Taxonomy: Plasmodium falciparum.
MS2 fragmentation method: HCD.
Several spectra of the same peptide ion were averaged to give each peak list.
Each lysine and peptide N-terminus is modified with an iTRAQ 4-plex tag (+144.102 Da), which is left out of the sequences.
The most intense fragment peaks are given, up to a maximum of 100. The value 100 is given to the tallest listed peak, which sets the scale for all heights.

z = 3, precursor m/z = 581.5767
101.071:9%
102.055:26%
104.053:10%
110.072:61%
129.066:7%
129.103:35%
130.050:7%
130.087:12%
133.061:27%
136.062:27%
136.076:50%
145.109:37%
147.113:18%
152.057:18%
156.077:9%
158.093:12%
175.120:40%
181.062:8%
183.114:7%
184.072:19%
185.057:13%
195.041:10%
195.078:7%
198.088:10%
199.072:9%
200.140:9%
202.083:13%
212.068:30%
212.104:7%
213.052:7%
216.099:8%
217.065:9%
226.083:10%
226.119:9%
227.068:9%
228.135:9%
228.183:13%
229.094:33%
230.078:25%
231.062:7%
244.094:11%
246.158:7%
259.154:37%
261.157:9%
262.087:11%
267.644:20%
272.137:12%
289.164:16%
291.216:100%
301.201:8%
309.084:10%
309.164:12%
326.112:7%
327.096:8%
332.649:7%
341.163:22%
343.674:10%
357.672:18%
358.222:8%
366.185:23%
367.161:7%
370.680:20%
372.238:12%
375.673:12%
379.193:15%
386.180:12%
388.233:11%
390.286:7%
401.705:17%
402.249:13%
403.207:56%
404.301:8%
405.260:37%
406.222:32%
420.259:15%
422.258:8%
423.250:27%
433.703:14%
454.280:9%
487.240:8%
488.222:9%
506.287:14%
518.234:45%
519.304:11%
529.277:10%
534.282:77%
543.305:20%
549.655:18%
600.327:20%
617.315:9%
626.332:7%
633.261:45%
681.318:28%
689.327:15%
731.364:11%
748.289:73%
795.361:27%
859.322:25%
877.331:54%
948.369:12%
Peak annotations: 175.120 y1 +R | 289.164 y2 +N | 403.207 y3 +N | 518.234 y4 +D | 633.261 y5 +D | 748.289 y6 +D | 877.331 y7 +E | 948.369 y8 +A | 259.154 b1 +N | 406.222 b2 +F | 534.282 b3 +Q | 681.318 b4 +M[Oxidation] | 795.361 b5 +N | 158.093 y1-NH3 | 272.137 y2-NH3 | 386.180 y3-NH3 | 859.322 y7-H2O | 617.315 b4-CH4SO | 731.364 b5-CH4SO | 506.287 a3 | 101.071 Imm-Q | 102.055 Imm-E | 104.053 Imm-M | 145.109 cleaved tag
Proposed sequence: NFQM[Oxidation]NAEDDDNNR, confident, 99%
Elemental formula: C65[13C]3H103N22[15N]O29S
Calculated monoisotopic mass: 1741.7084 Da
Backbone bonds with an ion: 12 of 12
Residues whose order the peaks leave open: none